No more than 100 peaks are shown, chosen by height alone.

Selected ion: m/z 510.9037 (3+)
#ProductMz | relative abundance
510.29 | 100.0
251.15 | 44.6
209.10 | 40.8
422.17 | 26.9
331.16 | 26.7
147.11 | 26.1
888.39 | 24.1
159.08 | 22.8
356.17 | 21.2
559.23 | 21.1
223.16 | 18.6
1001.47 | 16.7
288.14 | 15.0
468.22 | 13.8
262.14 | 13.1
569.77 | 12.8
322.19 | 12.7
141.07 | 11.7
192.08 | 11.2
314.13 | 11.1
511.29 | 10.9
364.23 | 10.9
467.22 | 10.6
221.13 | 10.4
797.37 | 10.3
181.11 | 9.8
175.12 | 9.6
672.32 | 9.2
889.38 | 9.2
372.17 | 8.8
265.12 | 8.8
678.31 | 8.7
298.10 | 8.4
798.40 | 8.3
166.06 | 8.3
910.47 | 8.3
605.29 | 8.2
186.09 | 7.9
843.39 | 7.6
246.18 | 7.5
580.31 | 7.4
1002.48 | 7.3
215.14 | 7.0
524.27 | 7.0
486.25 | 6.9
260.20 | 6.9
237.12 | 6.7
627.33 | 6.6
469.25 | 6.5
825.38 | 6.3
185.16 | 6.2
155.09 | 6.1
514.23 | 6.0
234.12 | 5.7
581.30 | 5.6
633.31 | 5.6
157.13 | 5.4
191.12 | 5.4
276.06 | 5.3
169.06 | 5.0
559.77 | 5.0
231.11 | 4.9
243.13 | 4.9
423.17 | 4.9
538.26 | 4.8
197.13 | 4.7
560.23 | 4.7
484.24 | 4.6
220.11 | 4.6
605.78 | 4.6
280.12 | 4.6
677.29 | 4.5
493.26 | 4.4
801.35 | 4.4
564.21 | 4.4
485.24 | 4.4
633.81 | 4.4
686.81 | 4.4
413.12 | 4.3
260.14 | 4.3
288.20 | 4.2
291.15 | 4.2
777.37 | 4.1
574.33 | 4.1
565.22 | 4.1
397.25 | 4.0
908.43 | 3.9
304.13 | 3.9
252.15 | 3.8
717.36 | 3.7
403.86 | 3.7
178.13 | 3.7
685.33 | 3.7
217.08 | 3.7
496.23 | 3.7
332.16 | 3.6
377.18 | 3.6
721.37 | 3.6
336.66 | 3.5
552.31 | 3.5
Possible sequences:
#1 GTFAH(+15.99)LSELHC(+57.02)DK (0.35)
#2 anything else (0.65)
Observed mass: 1529.689 Da
Peak labels: 422.17: y3, 147.11: y1, 888.39: y7, 159.08: b2, 559.23: y4, 1001.47: y8, 288.14: b3-H2O, 262.14: y2, 141.07: b2-H2O, 467.22: SELH internal, 672.32: y5, 889.38: y7 M+1, 372.17: FAH(+15.99) internal, 678.31: y11-NH3++, 1002.48: y8 M+1, 423.17: y3 M+1, 560.23: y4 M+1, 280.12: y4++, 801.35: y6, 686.81: y11++, 377.18: b4, 336.66: y5++

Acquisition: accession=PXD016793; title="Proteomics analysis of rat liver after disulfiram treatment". The sample derives from Rattus norvegicus. Conditions of this sample: strain: Sprague-Dawley; material: liver; treatment: none (standard diet alone); dose: 0 mg/kg body weight; medium: standard diet; time: 12 weeks. The peptides come from proteins digested with trypsin. Instrument: Q Exactive; fragmentation: HCD.